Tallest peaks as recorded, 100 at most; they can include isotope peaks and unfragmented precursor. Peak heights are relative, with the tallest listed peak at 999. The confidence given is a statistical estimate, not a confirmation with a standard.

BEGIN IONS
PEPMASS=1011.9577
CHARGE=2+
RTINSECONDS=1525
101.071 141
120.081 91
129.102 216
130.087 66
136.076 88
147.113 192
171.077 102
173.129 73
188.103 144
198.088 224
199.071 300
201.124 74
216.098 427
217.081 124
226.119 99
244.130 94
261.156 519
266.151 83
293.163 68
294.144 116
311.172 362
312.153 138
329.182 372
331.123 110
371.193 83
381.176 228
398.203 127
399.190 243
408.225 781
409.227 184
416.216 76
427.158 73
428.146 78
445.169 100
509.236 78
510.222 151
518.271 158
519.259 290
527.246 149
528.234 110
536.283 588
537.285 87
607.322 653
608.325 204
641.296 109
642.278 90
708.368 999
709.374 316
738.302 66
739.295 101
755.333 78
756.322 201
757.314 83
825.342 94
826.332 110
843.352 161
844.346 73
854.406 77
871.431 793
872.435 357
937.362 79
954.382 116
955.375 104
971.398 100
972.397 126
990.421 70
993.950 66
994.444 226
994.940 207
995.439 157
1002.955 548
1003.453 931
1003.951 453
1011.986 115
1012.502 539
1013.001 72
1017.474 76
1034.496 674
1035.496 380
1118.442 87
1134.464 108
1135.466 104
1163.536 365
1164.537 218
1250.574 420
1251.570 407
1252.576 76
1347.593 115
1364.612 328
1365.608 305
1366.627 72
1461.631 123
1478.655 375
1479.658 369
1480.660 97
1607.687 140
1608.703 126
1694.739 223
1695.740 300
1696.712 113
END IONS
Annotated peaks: 147.113 -> y1 +K | 261.156 -> y2 +N | 408.225 -> y3 +F | 536.283 -> y4 +Q | 607.322 -> y5 +A | 708.368 -> y6 +T | 871.431 -> y7 +Y | 1034.496 -> y8 +Y | 1163.536 -> y9 +E | 1250.574 -> y10 +S | 1364.612 -> y11 +N | 1478.655 -> y12 +N | 1607.687 -> y13 +E | 1694.739 -> y14 +S | 216.098 -> b2 +QS | 329.182 -> b3 +L | 416.216 -> b4 +S | 129.102 -> y1-H2O | 130.087 -> y1-NH3 | 244.130 -> y2-NH3 | 518.271 -> y4-H2O | 519.259 -> y4-NH3 | 854.406 -> y7-NH3 | 1017.474 -> y8-NH3 | 509.236 -> y8-NH3(2+) | 1347.593 -> y11-NH3 | 1461.631 -> y12-NH3 | 198.088 -> b2-H2O | 199.071 -> b2-NH3 | 311.172 -> b3-H2O | 312.153 -> b3-NH3 | 398.203 -> b4-H2O | 399.190 -> b4-NH3 | 527.246 -> b5-H2O | 528.234 -> b5-NH3 | 641.296 -> b6-H2O | 642.278 -> b6-NH3 | 755.333 -> b7-H2O | 756.322 -> b7-NH3 | 843.352 -> b8-NH3 | 971.398 -> b9-H2O | 972.397 -> b9-NH3 | 1134.464 -> b10-H2O | 101.071 -> a1 | 188.103 -> a2 | 1002.955 -> precursor-H2O(2+) | 173.129 -> int SL-CO | 201.124 -> int SL | 217.081 -> int SE | 331.123 -> int SEN | 445.169 -> int SENN | 120.081 -> F immonium | 136.076 -> Y immonium | 409.227 -> y3 iso1 | 537.285 -> y4 iso1 | 608.325 -> y5 iso1 | 709.374 -> y6 iso1 | 872.435 -> y7 iso1 | 1003.453 -> precursor-H2O(2+) iso1 | 1003.951 -> precursor-H2O(2+) iso2 | 1035.496 -> y8 iso1 | 1135.466 -> b10-H2O iso1 | 1164.537 -> y9 iso1 | 1251.570 -> y10 iso1 | 1252.576 -> y10 iso2 | 1365.608 -> y11 iso1 | 1479.658 -> y12 iso1 | 1480.660 -> y12 iso2 | 1608.703 -> y13 iso1 | 1695.740 -> y14 iso1
Match: QSLSENNSEYYTAQFNK, probability 99%
Mods: none
Formula: C87H127N23O33
Theoretical neutral mass: 2021.8967 Da
Explained intensity: 83%
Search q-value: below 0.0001
Taxon: Cellulophaga lytica
Measured neutral mass: 2021.901 Da
Residues the ladder does not order: Q1-S2

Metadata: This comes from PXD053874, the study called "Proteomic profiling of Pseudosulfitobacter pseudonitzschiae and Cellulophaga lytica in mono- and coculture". Organisms in this study: Cellulophaga lytica and Pseudosulfitobacter pseudonitzschiae. Peptides were produced with trypsin as the protease. Fragmentation by HCD; spectra measured on Orbitrap Exploris 480.